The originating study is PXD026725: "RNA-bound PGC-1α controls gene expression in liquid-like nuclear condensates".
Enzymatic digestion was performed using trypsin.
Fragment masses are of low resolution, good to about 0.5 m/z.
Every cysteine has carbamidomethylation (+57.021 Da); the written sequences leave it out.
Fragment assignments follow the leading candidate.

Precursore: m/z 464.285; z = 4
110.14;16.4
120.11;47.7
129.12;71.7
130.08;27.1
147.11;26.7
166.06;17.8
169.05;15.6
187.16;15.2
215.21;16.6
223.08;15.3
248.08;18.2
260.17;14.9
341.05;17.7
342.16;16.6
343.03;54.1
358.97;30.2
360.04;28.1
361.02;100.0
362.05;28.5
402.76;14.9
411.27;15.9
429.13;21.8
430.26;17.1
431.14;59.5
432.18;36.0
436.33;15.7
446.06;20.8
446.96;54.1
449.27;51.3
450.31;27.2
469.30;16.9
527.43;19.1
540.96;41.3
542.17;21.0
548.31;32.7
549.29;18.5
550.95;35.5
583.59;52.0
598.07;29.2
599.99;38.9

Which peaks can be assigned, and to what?
  147.11 y_1 +K
  248.08 y_2 +T
  449.27 y_4 +SN
  548.31 y_5 +V
  469.30 b_4
  540.96 b_10(2+)
  361.02 b_10(3+)
  129.12 y_1-H2O

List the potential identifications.
KLNILTRPSGILVSNTK 99%

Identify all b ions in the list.
b4 and b10.

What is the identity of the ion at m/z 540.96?
m/z 540.96 is identified as b_10(2+), representing the first 10 residues (KLNILTRPSG), charge 2+.

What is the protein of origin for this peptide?
Zinc finger CCHC domain-containing protein 8 (Zcchc8, Q9CYA6), residues 76 to 92.